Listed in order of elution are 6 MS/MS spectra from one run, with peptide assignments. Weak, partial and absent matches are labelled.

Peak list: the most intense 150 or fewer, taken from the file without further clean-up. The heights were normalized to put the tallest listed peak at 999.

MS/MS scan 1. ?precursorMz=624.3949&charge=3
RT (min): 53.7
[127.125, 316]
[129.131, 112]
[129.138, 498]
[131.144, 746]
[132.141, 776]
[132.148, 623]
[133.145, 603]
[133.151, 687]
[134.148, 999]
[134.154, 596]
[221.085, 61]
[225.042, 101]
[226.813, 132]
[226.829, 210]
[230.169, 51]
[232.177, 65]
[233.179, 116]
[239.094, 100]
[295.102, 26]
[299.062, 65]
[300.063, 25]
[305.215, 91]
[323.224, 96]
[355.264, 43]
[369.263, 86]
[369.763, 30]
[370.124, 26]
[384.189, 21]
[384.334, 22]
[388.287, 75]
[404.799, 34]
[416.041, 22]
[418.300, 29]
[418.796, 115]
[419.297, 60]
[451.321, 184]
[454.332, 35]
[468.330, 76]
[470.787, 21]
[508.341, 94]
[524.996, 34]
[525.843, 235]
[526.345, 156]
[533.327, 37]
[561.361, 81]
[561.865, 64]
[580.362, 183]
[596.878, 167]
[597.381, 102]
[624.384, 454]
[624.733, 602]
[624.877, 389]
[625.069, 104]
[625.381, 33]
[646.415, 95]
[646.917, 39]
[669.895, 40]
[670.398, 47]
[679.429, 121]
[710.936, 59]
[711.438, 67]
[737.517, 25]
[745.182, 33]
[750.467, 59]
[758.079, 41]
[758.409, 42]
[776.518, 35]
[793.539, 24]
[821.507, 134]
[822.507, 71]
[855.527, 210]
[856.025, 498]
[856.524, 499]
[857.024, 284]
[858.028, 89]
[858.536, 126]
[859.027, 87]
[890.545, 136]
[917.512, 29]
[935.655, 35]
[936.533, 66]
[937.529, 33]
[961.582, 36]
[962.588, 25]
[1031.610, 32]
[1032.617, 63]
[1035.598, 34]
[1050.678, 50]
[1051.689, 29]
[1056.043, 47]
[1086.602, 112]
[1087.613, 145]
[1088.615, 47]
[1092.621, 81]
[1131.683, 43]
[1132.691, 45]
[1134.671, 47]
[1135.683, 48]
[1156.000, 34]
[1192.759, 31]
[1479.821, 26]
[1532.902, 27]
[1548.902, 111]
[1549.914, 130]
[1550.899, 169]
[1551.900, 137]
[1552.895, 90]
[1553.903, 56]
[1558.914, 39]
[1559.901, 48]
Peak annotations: 451.32 (y1) | 580.36 (y2) | 679.43 (y3) | 750.47 (y4) | 821.51 (y5) | 936.53 (y6) | 1035.60 (y7) | 1134.67 (y8) | 737.52 (b1) | 369.26 (b1^2) | 418.80 (b2^2) | 935.66 (b3) | 468.33 (b3^2) | 1050.68 (b4) | 525.84 (b4^2) | 561.36 (b5^2) | 1192.76 (b6) | 596.88 (b6^2) | 646.42 (b7^2) | 710.94 (b8^2) | 305.22 (intact tag) | 127.13 (reporter) | 129.13 (reporter) | 129.14 (reporter) | 131.14 (reporter) | 132.14 (reporter) | 132.15 (reporter) | 133.15 (reporter) | 133.15 (reporter) | 134.15 (reporter) | 134.15 (reporter) | 369.76 (b1^2 13C) | 419.30 (b2^2 13C) | 526.35 (b4^2 13C) | 561.87 (b5^2 13C) | 597.38 (b6^2 13C) | 646.92 (b7^2 13C) | 711.44 (b8^2 13C) | 822.51 (y5 13C) | 937.53 (y6 13C) | 1051.69 (b4 13C) | 1135.68 (y8 13C)
Match: [+304.2071]-K[+304.2071]VVDAAVEK[+304.2071], firm
Modifications: a TMTpro tag on the N-terminus, a TMTpro tag on K1 and a TMTpro tag on K9 | Calculated mass: 1870.1709 Da | Precursor error: -4.3 ppm | Bond coverage: 8 of 8

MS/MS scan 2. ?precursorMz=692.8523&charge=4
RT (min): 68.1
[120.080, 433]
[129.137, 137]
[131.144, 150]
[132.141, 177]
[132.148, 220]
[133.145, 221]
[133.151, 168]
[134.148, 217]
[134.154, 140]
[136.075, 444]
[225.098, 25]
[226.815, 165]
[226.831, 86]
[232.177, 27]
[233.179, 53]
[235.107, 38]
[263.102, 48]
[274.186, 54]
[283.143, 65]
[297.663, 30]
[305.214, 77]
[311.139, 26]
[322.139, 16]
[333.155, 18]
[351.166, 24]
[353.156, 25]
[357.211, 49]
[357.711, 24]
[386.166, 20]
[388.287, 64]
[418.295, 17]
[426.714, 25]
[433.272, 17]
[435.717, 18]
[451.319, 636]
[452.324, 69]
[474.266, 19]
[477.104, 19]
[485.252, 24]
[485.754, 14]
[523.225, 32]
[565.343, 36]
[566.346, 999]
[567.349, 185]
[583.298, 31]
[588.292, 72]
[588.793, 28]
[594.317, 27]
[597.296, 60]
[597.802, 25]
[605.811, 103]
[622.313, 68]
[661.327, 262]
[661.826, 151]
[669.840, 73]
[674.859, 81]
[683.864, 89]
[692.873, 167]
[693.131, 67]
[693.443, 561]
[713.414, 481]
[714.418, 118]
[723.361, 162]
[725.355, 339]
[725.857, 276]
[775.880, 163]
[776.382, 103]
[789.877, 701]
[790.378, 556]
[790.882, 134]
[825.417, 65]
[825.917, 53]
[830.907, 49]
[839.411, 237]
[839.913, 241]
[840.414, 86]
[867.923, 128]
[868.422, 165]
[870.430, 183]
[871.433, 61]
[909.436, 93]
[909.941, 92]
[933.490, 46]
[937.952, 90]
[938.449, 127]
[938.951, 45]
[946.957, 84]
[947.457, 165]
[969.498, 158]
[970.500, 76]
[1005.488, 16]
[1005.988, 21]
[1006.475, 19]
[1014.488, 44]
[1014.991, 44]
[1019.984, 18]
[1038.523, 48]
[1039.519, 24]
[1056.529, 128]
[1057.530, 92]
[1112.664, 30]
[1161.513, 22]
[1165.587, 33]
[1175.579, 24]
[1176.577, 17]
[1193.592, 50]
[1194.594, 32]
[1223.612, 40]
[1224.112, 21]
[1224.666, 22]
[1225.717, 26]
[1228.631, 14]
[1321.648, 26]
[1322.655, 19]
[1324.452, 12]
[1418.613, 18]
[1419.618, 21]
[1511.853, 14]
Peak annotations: 451.32 (y1) | 566.35 (y2) | 713.41 (y3) | 357.21 (y3^2) | 933.49 (y5) | 622.31 (b3) | 723.36 (b4) | 870.43 (b5) | 969.50 (b6) | 1056.53 (b7) | 1193.59 (b8) | 597.30 (b8^2) | 1321.65 (b9) | 661.33 (b9^2) | 725.36 (b10^2) | 789.88 (b11^2) | 839.41 (b12^2) | 867.92 (b13^2) | 946.96 (b15^2) | 1038.52 (b7-H2O) | 1175.58 (b8-H2O) | 588.29 (b8-H2O^2) | 909.44 (b14-H2O^2) | 937.95 (b15-H2O^2) | 938.45 (b15-NH3^2) | 1019.98 (b16-NH3^2) | 594.32 (a3) | 1165.59 (a8) | 225.10 (int(SH)) | 235.11 (int(FD-CO)) | 263.10 (int(FD)) | 283.14 (int(YF-CO)) | 311.14 (int(YF)) | 322.14 (int(GYT)) | 353.16 (int(SHQ)) | 386.17 (int(QQE)) | 523.23 (int(HQQE)) | 120.08 (F immonium) | 136.08 (Y immonium) | 305.21 (intact tag) | 129.14 (reporter) | 131.14 (reporter) | 132.14 (reporter) | 132.15 (reporter) | 133.15 (reporter) | 133.15 (reporter) | 134.15 (reporter) | 134.15 (reporter) | 357.71 (y3^2 13C) | 452.32 (y1 13C) | 567.35 (y2 13C) | 588.79 (b8-H2O^2 13C) | 597.80 (b8^2 13C) | 661.83 (b9^2 13C) | 714.42 (y3 13C) | 725.86 (b10^2 13C) | 790.38 (b11^2 13C) | 790.88 (b11^2 13C2) | 839.91 (b12^2 13C) | 840.41 (b12^2 13C2) | 868.42 (b13^2 13C) | 871.43 (b5 13C) | 909.94 (b14-H2O^2 13C) | 938.95 (b15-NH3^2 13C) | 947.46 (b15^2 13C) | 970.50 (b6 13C) | 1039.52 (b7-H2O 13C) | 1057.53 (b7 13C) | 1176.58 (b8-H2O 13C) | 1194.59 (b8 13C) | 1322.66 (b9 13C)
Match: [+304.2071]-D[-18.0106]GYTFVSHQQEVGTGYFDK[+304.2071], good
Modifications: a TMTpro tag on the N-terminus, dehydration on D1 and a TMTpro tag on K19 | Calculated mass: 2767.3739 Da | Precursor error: +2.2 ppm | Bond coverage: 16 of 18

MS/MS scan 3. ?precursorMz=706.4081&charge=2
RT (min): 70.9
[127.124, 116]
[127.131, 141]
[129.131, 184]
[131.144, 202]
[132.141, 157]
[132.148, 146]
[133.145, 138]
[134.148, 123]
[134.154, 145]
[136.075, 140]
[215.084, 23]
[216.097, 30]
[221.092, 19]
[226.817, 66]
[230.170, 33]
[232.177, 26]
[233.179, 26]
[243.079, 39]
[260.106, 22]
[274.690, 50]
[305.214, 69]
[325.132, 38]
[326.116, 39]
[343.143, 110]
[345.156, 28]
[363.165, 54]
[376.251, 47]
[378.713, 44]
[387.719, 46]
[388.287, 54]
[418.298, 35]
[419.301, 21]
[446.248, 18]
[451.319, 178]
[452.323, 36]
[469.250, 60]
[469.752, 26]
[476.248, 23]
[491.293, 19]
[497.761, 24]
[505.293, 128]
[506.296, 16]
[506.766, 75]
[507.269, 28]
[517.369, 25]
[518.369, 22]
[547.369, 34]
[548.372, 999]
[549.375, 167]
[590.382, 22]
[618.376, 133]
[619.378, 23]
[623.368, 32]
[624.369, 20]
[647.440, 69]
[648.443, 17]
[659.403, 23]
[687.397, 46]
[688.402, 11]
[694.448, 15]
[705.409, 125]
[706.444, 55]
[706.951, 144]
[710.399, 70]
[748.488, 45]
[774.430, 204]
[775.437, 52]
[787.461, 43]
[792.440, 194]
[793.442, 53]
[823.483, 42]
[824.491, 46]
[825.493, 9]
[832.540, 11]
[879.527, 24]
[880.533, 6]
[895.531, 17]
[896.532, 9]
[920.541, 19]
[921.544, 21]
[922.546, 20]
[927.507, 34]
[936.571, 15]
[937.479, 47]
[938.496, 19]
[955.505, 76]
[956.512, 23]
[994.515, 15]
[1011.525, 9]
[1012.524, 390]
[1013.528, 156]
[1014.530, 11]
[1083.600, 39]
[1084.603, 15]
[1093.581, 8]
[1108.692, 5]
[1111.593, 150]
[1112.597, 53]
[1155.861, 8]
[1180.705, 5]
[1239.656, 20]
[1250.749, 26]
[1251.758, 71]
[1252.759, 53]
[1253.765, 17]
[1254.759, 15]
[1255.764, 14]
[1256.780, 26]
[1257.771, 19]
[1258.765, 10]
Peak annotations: 451.32 (y1) | 623.37 (y3) | 710.40 (y4) | 823.48 (y5) | 936.57 (y6) | 216.10 (b2) | 363.17 (b3) | 476.25 (b4) | 345.16 (b3-H2O) | 305.21 (intact tag) | 127.12 (reporter) | 127.13 (reporter) | 129.13 (reporter) | 131.14 (reporter) | 132.14 (reporter) | 132.15 (reporter) | 133.15 (reporter) | 134.15 (reporter) | 134.15 (reporter) | 452.32 (y1 13C) | 624.37 (y3 13C)
Match: NTFLIISGDK[+304.2071], good
Modifications: a TMTpro tag on K10 | Calculated mass: 1410.8043 Da | Precursor error: -1.9 ppm | Bond coverage: 7 of 9 | Source protein: Putative transcriptional regulator (Bd3465, Q6MHS5) | Protein's organism: Bdellovibrio bacteriovorus

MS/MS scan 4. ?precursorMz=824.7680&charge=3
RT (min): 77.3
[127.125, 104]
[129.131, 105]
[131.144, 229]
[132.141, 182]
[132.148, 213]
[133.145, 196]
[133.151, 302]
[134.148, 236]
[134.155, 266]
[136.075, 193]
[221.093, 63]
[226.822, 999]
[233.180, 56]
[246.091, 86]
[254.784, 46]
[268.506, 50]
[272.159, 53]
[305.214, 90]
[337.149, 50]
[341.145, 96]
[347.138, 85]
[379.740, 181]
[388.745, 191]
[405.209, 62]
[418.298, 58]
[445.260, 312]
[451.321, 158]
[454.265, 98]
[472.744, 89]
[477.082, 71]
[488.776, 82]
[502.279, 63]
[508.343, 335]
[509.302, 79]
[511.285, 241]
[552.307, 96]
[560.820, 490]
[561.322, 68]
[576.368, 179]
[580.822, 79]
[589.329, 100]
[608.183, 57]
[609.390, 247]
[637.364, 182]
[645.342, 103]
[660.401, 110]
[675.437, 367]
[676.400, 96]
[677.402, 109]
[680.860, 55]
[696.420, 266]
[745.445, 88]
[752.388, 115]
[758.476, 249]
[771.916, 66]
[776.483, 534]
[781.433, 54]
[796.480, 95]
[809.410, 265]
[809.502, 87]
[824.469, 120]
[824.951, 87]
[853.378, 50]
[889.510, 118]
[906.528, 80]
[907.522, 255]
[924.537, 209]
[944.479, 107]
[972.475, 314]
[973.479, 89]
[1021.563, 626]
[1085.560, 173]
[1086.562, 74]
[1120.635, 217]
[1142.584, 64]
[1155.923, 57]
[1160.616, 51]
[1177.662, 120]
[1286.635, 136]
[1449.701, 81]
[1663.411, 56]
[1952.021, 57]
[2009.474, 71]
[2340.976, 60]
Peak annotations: 451.32 (y1) | 508.34 (y2) | 609.39 (y3) | 696.42 (y4) | 809.50 (y5) | 924.54 (y6) | 509.30 (b2) | 637.36 (b3) | 752.39 (b4) | 809.41 (b5) | 972.48 (b6) | 1085.56 (b7) | 1142.58 (b8) | 1286.64 (b10) | 1449.70 (b11) | 906.53 (y6-H2O) | 944.48 (a6) | 136.08 (Y immonium) | 305.21 (intact tag) | 127.13 (reporter) | 129.13 (reporter) | 131.14 (reporter) | 132.14 (reporter) | 132.15 (reporter) | 133.15 (reporter) | 133.15 (reporter) | 134.15 (reporter) | 134.16 (reporter) | 973.48 (b6 13C) | 1086.56 (b7 13C)
Match: [+304.2071]-GFQN[+0.9840]GYLGSGYVDLSTGK[+304.2071], firm
Modifications: a TMTpro tag on the N-terminus, deamidation on N4 and a TMTpro tag on K18 | Calculated mass: 2471.2830 Da | Precursor error: -0.3 ppm | Bond coverage: 15 of 17 | Source protein: Uncharacterized protein (Bd3440, Q6MHU6) | Protein's organism: Bdellovibrio bacteriovorus

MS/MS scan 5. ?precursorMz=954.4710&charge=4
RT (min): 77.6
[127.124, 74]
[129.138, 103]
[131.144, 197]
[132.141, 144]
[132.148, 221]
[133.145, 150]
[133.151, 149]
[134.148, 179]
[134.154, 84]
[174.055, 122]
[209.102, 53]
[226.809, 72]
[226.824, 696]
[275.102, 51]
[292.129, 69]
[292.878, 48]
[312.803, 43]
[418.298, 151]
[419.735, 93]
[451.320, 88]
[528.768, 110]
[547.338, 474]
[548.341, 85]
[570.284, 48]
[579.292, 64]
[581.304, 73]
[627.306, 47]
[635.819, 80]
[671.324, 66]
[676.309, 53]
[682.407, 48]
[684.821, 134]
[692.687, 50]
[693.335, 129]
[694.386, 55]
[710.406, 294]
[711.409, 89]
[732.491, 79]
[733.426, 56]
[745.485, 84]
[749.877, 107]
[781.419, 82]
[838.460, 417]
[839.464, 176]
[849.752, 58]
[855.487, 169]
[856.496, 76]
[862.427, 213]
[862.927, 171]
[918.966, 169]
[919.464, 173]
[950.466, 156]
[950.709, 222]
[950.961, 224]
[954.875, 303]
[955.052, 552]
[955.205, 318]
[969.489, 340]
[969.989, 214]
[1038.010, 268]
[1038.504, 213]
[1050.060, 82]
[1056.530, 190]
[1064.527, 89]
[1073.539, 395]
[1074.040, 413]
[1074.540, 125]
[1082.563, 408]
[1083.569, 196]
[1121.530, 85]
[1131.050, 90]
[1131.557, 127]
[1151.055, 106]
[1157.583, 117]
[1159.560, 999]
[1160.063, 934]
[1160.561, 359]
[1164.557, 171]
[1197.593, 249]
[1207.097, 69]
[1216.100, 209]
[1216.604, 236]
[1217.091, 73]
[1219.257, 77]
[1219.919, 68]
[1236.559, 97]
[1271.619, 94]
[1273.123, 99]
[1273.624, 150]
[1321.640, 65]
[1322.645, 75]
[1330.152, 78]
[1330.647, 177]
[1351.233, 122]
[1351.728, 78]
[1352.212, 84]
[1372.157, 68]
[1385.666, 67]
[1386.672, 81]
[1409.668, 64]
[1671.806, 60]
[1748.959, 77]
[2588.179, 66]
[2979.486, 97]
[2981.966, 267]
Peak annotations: 581.30 (y5) | 694.39 (y6) | 781.42 (y7) | 1082.56 (y10) | 418.30 (b1) | 547.34 (b2) | 710.41 (b3) | 838.46 (b4) | 1056.53 (b5) | 1157.58 (b6) | 1271.62 (b7) | 1385.67 (b8) | 1064.53 (y20-NH3^2) | 1207.10 (y23-NH3^2) | 1038.01 (b15-H2O^2) | 1386.67 (b22-H2O^2) | 682.41 (a3) | 127.12 (reporter) | 129.14 (reporter) | 131.14 (reporter) | 132.14 (reporter) | 132.15 (reporter) | 133.15 (reporter) | 133.15 (reporter) | 134.15 (reporter) | 134.15 (reporter) | 548.34 (b2 13C) | 711.41 (b3 13C) | 839.46 (b4 13C) | 1038.50 (b15-H2O^2 13C) | 1083.57 (y10 13C)
Match: [+304.2071]-LEYQW[+31.9898]TNNIGDAHTIGTRPDNGMLSLGVSYR, tentative

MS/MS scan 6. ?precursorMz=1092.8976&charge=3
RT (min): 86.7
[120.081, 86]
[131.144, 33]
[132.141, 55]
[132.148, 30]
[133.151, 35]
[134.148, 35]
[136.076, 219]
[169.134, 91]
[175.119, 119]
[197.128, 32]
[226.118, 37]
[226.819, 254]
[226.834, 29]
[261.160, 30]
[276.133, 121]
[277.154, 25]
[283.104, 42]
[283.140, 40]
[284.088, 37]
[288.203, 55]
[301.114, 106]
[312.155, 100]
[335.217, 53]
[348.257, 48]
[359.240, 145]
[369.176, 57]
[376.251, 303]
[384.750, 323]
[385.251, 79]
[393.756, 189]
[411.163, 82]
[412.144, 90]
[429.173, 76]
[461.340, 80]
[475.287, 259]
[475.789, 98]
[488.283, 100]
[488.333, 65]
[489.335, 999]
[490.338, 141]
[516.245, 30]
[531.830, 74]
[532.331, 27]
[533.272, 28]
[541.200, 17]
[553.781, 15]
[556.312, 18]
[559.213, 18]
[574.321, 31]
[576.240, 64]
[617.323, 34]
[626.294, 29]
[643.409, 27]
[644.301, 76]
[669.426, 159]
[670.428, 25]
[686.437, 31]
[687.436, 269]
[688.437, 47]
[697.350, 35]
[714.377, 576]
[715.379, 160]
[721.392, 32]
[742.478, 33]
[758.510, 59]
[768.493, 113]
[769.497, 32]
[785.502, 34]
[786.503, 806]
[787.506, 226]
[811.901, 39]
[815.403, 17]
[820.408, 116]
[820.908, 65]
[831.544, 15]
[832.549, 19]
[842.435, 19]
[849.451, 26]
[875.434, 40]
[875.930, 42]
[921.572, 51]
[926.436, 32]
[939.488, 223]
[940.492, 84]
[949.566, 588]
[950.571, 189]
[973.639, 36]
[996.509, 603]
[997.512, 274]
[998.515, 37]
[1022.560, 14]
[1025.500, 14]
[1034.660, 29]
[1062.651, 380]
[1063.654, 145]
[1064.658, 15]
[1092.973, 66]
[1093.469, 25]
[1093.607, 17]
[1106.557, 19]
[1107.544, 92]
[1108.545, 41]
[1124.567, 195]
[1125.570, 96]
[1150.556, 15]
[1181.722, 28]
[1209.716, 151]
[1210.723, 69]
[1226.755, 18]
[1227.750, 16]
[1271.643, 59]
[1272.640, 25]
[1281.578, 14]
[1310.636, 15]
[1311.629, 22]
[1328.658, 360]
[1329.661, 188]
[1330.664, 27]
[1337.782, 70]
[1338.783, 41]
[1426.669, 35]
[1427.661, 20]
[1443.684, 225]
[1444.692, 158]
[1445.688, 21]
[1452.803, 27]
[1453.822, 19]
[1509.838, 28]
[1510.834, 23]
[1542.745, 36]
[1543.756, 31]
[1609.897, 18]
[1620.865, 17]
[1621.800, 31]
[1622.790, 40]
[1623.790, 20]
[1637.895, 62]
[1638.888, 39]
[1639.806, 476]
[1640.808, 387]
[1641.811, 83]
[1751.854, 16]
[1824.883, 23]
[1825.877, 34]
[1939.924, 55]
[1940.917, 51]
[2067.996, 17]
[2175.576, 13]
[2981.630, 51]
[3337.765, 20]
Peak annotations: 175.12 (y1) | 288.20 (y2) | 359.24 (y3) | 488.28 (y4) | 617.32 (y5) | 714.38 (y6) | 842.44 (y7) | 939.49 (y8) | 996.51 (y9) | 1124.57 (y10) | 1271.64 (y11) | 1328.66 (y12) | 1443.68 (y13) | 1542.75 (y14) | 1639.81 (y15) | 820.41 (y15^2) | 1824.88 (y17) | 1939.92 (y18) | 376.25 (b1) | 489.34 (b2) | 687.44 (b4) | 786.50 (b5) | 949.57 (b6) | 1062.65 (b7) | 1209.72 (b8) | 1337.78 (b9) | 1452.80 (b10) | 1509.84 (b11) | 1637.90 (b12) | 697.35 (y6-NH3) | 1106.56 (y10-H2O) | 1107.54 (y10-NH3) | 553.78 (y10-H2O^2) | 1310.64 (y12-H2O) | 1311.63 (y12-NH3) | 1426.67 (y13-NH3) | 1621.80 (y15-H2O) | 1622.79 (y15-NH3) | 875.43 (y16-H2O^2) | 669.43 (b4-H2O) | 768.49 (b5-H2O) | 1620.87 (b12-NH3) | 348.26 (a1) | 461.34 (a2) | 758.51 (a5) | 921.57 (a6) | 1034.66 (a7) | 1181.72 (a8) | 1609.90 (a12) | 169.13 (int(PV-CO)) | 197.13 (int(PV)) | 226.12 (int(QP)) | 261.16 (int(LF)) | 276.13 (int(FQ)) | 277.15 (int(YL)) | 283.14 (int(GQP)) | 301.11 (int(QN[+0.9840]G)) | 312.16 (int(PVD)) | 369.18 (int(PVDG)) | 429.17 (int(QN[+0.9840]GQ)) | 516.25 (int(PVDGF)) | 574.32 (int(PTVYL)) | 644.30 (int(PVDGFQ)) | 721.39 (int(PTVYLF)) | 120.08 (F immonium) | 136.08 (Y immonium) | 131.14 (reporter) | 132.14 (reporter) | 132.15 (reporter) | 133.15 (reporter) | 134.15 (reporter) | 490.34 (b2 13C) | 670.43 (b4-H2O 13C) | 688.44 (b4 13C) | 715.38 (y6 13C) | 769.50 (b5-H2O 13C) | 787.51 (b5 13C) | 820.91 (y15^2 13C) | 875.93 (y16-H2O^2 13C) | 940.49 (y8 13C) | 950.57 (b6 13C) | 997.51 (y9 13C) | 998.52 (y9 13C2) | 1063.65 (b7 13C) | 1064.66 (b7 13C2) | 1108.55 (y10-NH3 13C) | 1125.57 (y10 13C) | 1210.72 (b8 13C) | 1272.64 (y11 13C) | 1329.66 (y12 13C) | 1330.66 (y12 13C2) | 1338.78 (b9 13C) | 1427.66 (y13-NH3 13C) | 1444.69 (y13 13C) | 1445.69 (y13 13C2) | 1510.83 (b11 13C) | 1543.76 (y14 13C) | 1623.79 (y15-NH3 13C) | 1638.89 (b12 13C) | 1640.81 (y15 13C) | 1641.81 (y15 13C2) | 1825.88 (y17 13C) | 1940.92 (y18 13C)
Match: [+304.2071]-AIPTVYLFQN[+0.9840]GQPVDGFQGPQPEEAIR, firm
Modifications: a TMTpro tag on the N-terminus and deamidation on N10 | Calculated mass: 3275.6787 Da | Precursor error: -2.4 ppm | Bond coverage: 25 of 26

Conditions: Digestion: trypsin. The data come from Orbitrap Fusion Lumos.